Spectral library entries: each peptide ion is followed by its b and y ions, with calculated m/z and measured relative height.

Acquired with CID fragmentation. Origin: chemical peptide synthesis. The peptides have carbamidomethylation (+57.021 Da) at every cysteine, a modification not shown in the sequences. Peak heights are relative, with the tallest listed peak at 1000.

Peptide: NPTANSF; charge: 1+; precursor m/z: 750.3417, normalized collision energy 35
212.103 = 30 = b2
253.118 = 20 = y2
313.151 = 110 = b3
367.161 = 130 = y3
384.188 = 300 = b4
438.198 = 110 = y4
498.231 = 490 = b5
539.246 = 190 = y5
585.263 = 1000 = b6
636.299 = 500 = y6

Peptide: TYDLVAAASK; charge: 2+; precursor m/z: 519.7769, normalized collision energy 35
234.145 = 40 = y2
265.118 = 270 = b2
305.182 = 60 = y3
376.219 = 130 = y4
380.145 = 210 = b3
387.721 = 10 = y8^2
447.256 = 310 = y5
469.253 = 30 = y9^2
493.229 = 140 = b4
546.325 = 300 = y6
592.298 = 120 = b5
659.409 = 190 = y7
663.335 = 70 = b6
734.372 = 50 = b7
774.436 = 1000 = y8
805.409 = 30 = b8
892.441 = 30 = b9
937.499 = 10 = y9

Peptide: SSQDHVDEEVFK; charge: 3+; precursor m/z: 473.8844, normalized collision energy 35
147.113 = 60 = y1
175.071 = 100 = b2
294.181 = 20 = y2
327.646 = 10 = b6^2
385.159 = 20 = b7^2
393.250 = 30 = y3
433.219 = 60 = y7^2
449.680 = 10 = b8^2
501.748 = 40 = y8^2
514.202 = 10 = b9^2
522.292 = 30 = y4
555.216 = 30 = b5
559.262 = 320 = y9^2
623.291 = 1000 = y10^2
651.335 = 50 = y5
666.807 = 350 = y11^2
766.362 = 100 = y6
865.430 = 20 = y7